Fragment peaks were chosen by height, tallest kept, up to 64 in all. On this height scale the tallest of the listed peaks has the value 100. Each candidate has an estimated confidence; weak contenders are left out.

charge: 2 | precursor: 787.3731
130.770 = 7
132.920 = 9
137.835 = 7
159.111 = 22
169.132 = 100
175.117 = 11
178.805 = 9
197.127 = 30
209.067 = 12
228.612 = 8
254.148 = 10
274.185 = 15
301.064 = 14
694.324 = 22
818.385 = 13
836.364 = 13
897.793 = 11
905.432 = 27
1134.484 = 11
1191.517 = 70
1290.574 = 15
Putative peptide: SVPVGNDSSDNVEVR (99%)
Modifications: none
Chemical formula: C63H104N20O27
Error: -4.0 ppm
Source protein: Serine--tRNA ligase (serS, A0A0K2GAW0)
Species: Nitrospira moscoviensis
Measured neutral mass: 1572.732 Da
Ions assigned: 159.11 a2; 169.13 internal VP-CO; 175.12 y1; 197.13 internal VP; 254.15 internal PVG; 274.19 y2; 694.32 y13 2+; 818.39 y7; 905.43 y8; 1134.48 y10; 1191.52 y11; 1290.57 y12

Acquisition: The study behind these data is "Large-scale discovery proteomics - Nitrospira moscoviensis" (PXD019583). The sample analysed here came from Nitrospira moscoviensis. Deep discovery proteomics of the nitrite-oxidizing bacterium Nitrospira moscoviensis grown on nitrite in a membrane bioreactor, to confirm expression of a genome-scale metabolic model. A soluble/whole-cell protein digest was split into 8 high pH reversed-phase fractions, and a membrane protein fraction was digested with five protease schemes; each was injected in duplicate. Conditions of this sample: run type: fraction series; strain: M-1; genome: NZ_CP011801.1; material: cells; medium: NOB mineral salts medium with nitrite; setting: membrane bioreactor, steady state; extract: soluble protein fraction, high pH reversed-phase fractionated; fraction: high pH fraction 1. Digested with trypsin. Which instrument? Q Exactive.